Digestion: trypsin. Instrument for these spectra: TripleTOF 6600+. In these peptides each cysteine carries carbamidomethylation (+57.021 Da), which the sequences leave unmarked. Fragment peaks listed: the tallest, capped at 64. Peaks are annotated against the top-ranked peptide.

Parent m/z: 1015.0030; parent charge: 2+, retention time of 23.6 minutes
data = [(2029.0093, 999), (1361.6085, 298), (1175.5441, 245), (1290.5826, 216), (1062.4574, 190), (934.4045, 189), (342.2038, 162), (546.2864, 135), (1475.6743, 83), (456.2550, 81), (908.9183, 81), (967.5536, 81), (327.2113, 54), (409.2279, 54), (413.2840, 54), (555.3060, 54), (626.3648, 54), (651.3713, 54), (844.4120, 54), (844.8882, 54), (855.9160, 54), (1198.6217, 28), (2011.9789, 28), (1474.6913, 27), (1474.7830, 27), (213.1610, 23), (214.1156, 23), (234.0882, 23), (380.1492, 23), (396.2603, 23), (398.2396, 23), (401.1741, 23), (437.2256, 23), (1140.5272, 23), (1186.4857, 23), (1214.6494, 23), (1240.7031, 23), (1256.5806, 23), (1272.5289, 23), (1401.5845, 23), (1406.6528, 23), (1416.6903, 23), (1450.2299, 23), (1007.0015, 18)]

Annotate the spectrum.
b2 (213.1610), b3 (342.2038), VNLA internal (398.2396), y4 (546.2864), b5 (555.3060), b6-NH3 (651.3713), y15 2+ (844.4120), y16 2+ (908.9183), y8 (934.4045), b9 (967.5536), y9 (1062.4574), y10 (1175.5441), y11 (1290.5826), y12 (1361.6085), y13 (1474.6913), precursor (2029.0093)

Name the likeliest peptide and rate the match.
VIEVNLADLQGSEDHAYR, almost certain

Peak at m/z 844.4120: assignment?
That peak, m/z 844.4120, is y15 2+: the last 15 residues (VNLADLQGSEDHAYR), charge 2+.